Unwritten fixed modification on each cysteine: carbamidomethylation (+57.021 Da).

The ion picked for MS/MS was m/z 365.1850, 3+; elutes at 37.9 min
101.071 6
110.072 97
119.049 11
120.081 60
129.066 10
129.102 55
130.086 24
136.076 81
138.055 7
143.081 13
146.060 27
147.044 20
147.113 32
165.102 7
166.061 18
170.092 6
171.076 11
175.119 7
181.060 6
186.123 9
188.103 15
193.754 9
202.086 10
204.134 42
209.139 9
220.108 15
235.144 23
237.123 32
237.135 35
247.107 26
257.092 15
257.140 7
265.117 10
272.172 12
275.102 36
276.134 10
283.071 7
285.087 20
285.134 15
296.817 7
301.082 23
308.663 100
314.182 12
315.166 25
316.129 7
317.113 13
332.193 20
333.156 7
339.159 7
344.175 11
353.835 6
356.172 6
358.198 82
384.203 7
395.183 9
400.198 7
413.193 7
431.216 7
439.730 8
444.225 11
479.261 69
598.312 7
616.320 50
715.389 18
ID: NTYVHFQGK (0.99)
Mods: none
Monoisotopic mass: 1092.5352 Da
Precursor error: -1.9 ppm
Explained intensity: 71%
Bond coverage: 7 of 8
Organism: Homo sapiens
Order not fixed by the main ion series: N1-T2
Matched peaks:
101.071 → Q immonium
110.072 → H immonium
120.081 → F immonium
129.102 → y1-H2O
130.086 → y1-NH3
136.076 → Y immonium
147.113 → y1
186.123 → y2-H2O
188.103 → a2
204.134 → y2
209.139 → int. VH-CO
237.123 → int. TY-CO
237.135 → int. VH
247.107 → int. TY-H2O
257.140 → int. HF-CO
265.117 → int. TY
276.134 → int. FQ
285.134 → int. HF
308.663 → y5^2
314.182 → y3-H2O
315.166 → y3-NH3
332.193 → y3
333.156 → int. FQG
358.198 → y6^2
384.203 → int. VHF
400.198 → int. YVH
413.193 → int. HFQ
431.216 → y7-NH3^2
439.730 → y7^2
479.261 → y4
616.320 → y5
715.389 → y6

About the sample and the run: Derived from Homo sapiens. Recorded for this sample: extract: depleted plasma, basic reversed-phase peptide fraction; fraction: 6. The peptide ions were fragmented by HCD.